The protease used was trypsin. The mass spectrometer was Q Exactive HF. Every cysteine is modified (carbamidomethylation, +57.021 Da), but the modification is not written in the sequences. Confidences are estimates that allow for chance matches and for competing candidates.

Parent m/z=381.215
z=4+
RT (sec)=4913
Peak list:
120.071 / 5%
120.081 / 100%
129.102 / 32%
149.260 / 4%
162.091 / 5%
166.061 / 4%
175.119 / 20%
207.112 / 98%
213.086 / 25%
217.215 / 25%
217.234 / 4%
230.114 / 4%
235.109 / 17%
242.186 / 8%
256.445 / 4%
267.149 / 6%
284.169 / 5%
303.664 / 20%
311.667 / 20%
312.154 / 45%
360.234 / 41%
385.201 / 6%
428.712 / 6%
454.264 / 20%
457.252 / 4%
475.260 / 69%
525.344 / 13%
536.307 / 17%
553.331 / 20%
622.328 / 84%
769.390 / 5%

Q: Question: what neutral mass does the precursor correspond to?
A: Evaluating 4 × (m/z − 1.00728) gives 1520.831 Da.

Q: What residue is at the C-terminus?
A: Arginine, R.

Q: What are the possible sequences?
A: KLPDVLSFFN[Deamidated]GKR 99%

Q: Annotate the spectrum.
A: y1 (175.12) | y3 (360.23) | y4 (475.26) | y5 (622.33) | y5^2 (311.67) | y6 (769.39) | y6^2 (385.20) | b2 (242.19) | b4 (454.26) | b5 (553.33) | y4-H2O (457.25) | b5-NH3 (536.31) | internal PD (213.09) | internal PDV (312.15) | immonium F (120.08)

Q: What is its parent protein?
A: PTS transporter subunit EIIC (IGS65_007030, A0AAX1K1K8), residues 169 to 181.